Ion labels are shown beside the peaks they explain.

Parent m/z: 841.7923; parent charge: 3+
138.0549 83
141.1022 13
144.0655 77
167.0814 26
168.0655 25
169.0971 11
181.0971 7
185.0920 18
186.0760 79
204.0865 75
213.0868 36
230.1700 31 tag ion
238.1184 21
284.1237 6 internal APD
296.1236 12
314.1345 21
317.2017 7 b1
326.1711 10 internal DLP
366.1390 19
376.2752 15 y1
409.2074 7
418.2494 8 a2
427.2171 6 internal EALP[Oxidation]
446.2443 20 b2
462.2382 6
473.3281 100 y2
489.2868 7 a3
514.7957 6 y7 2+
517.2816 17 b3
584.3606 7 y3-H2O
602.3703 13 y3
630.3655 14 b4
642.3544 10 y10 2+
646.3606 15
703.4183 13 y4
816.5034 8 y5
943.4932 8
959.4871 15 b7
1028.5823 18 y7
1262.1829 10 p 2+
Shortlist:
1) [TMT6plex]-SEALP[Oxidation]TDLPAPSAPDLTEPK[TMT6plex], 0.45
2) [TMT6plex]-SEALPTDLP[Oxidation]APSAPDLTEPK[TMT6plex], 0.20
3) anything else, 0.35
The doubt is over which residue is modified.
Observed mass: 2522.355 Da

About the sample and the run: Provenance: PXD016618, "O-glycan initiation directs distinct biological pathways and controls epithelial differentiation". Sample from Homo sapiens. The sample: run type: fraction series; strain: HaCaT; material: keratinocyte cell line; extract: Jacalin lectin enriched desialylated O-glycopeptides; method: TMT10plex, Orbitrap Fusion, HCD/ETD; mixed conditions: wild type, GALNT1 knockout, GALNT2 knockout, GALNT3 knockout (three clones each); fraction: high pH fraction 2. Proteolysis: trypsin.